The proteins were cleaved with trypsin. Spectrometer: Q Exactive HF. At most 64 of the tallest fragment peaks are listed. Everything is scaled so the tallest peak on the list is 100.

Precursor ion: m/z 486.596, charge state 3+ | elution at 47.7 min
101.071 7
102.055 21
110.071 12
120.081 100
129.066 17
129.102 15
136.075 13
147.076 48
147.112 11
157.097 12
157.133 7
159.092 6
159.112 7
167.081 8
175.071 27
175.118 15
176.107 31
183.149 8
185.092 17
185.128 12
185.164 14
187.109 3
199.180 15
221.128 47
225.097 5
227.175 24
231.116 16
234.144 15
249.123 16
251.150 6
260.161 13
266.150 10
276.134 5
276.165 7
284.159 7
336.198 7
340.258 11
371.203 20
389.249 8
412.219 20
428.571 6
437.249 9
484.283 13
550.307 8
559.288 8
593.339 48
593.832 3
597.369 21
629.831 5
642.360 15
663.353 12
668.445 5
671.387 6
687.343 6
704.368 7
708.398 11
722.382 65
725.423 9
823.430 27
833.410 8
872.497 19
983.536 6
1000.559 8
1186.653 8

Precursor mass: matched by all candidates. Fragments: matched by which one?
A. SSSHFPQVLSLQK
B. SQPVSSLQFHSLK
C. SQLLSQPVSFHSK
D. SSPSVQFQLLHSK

The answer is D.

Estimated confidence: 99%
Peak labels:
147.112  y(1)
234.144  y(2)
371.203  y(3)
484.283  y(4)
597.369  y(5)
725.423  y(6)
872.497  y(7)
1000.559  y(8)
1186.653  y(10)
593.832  y(10) 2+
642.360  y(11) 2+
428.571  y(11) 3+
175.071  b(2)
129.102  y(1)-H2O
708.398  y(6)-NH3
983.536  y(8)-NH3
147.076  a(2)
266.150  internal PSV-H2O
284.159  internal PSV
412.219  internal PSVQ
559.288  internal PSVQF
687.343  internal PSVQFQ
101.071  imm(Q)
110.071  imm(H)
120.081  imm(F)
Likely interfering peptide: FTEGFITR (2+), giving y(1) 175.118, b(2) 249.123, y(2) 276.165, y(3) 389.249, y(5) 593.339, y(6) 722.382, y(7) 823.430